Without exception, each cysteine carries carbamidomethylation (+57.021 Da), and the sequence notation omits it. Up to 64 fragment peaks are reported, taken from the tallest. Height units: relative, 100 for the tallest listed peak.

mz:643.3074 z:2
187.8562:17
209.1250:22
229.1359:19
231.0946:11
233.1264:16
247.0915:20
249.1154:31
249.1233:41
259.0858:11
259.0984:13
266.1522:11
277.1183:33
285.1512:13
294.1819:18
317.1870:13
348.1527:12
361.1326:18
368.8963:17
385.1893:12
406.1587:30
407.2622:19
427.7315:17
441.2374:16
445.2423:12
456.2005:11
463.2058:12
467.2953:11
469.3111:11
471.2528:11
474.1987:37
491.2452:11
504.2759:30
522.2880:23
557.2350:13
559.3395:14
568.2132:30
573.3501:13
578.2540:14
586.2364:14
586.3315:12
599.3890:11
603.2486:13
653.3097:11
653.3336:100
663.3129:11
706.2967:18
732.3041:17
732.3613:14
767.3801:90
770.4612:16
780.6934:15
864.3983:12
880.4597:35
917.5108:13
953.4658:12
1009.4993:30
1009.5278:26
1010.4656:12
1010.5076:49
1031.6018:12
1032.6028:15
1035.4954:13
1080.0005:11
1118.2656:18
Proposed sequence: FEEINMDLFK (firm)
Modifications: none
Formula: C59H88N12O18S
Error: -4.5 ppm
Share of listed intensity explained: 38%
Cleavages seen: 7 of 9
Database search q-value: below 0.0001
From protein: Endoplasmic reticulum chaperone BiP (bip1, P36604)
Organism: Schizosaccharomyces pombe
Neutral mass: 1284.600 Da
Explained peaks: 249.12: a2 | 277.12: b2 | 294.18: y2 | 406.16: b3 | 407.26: y3 | 474.20: internal INMD | 504.28: y4-H2O | 522.29: y4 | 653.33: y5 | 767.38: y6 | 880.46: y7 | 1009.50: y8

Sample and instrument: Material from Schizosaccharomyces pombe 927 was analysed. The peptides result from digestion with trypsin. What were the spectra measured on? timsTOF Pro.